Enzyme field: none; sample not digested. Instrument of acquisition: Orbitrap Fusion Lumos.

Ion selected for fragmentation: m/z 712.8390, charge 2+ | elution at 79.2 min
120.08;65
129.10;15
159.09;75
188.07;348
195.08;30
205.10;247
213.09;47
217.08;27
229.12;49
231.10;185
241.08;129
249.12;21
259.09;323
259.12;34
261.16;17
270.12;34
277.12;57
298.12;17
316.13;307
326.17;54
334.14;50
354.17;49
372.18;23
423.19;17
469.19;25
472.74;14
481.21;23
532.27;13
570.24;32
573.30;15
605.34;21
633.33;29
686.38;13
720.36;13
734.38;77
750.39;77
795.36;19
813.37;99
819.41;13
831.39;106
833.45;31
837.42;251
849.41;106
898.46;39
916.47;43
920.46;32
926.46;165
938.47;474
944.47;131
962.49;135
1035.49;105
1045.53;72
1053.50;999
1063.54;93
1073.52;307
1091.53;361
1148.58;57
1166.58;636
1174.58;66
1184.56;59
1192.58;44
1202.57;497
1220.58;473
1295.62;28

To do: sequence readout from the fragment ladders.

The precursor, m/z 712.8390 with charge state 2+, has neutral mass 1423.663 Da.

With water plus a proton (19.018) as the starting point, the y ladder from the C-terminus reads:
y1 205.10: +186.08 = W
y2 334.14: +129.04 = E
y3 481.21: +147.07 = F
y5 750.39: +269.18 = tentatively L/I + R, order unknown
y6 837.42: +87.03 = S
y7 938.47: +101.05 = T
y8 1053.50: +115.03 = D
y9 1166.58: +113.08 = L/I
y10 1295.62: +129.04 = E
The last y ion falls 129.05 short of MH+, which corresponds to E

The b ions, taken from the N-terminus, build up from a proton (1.007):
b2 259.09: +258.08 = tentatively E + E
b3 372.18: +113.09 = L/I
b? 831.39: +459.21 = an unassigned stretch
b? 944.47: +113.08 = L/I
b? 1091.53: +147.06 = F
b? 1220.58: +129.05 = E
Delta (MH+ - H2O - last b): 186.08 = W

b 831.39 plus y 750.39 differs from the neutral mass plus two protons by 156.10 = R

The matching peptide is EEIDTSRLFEW; 1423.662 Da is its calculated mass. The masses do not tell L from I, so that choice is not read from the ladders.

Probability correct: 0.99
Explained peaks:
mz,ion
205.10,y1
334.14,y2
481.21,y3
750.39,y5
837.42,y6
938.47,y7
1053.50,y8
1166.58,y9
1295.62,y10
259.09,b2
372.18,b3
831.39,b7
944.47,b8
1091.53,b9
1220.58,b10
316.13,y2-H2O
819.41,y6-H2O
920.46,y7-H2O
1035.49,y8-H2O
1148.58,y9-H2O
241.08,b2-H2O
354.17,b3-H2O
469.19,b4-H2O
570.24,b5-H2O
813.37,b7-H2O
926.46,b8-H2O
1073.52,b9-H2O
1202.57,b10-H2O
231.10,a2
916.47,a8
1063.54,a9
1192.58,a10
217.08,internal DT
229.12,internal ID
249.12,internal FE-CO
261.16,internal LF
277.12,internal FE
120.08,F immonium
159.09,W immonium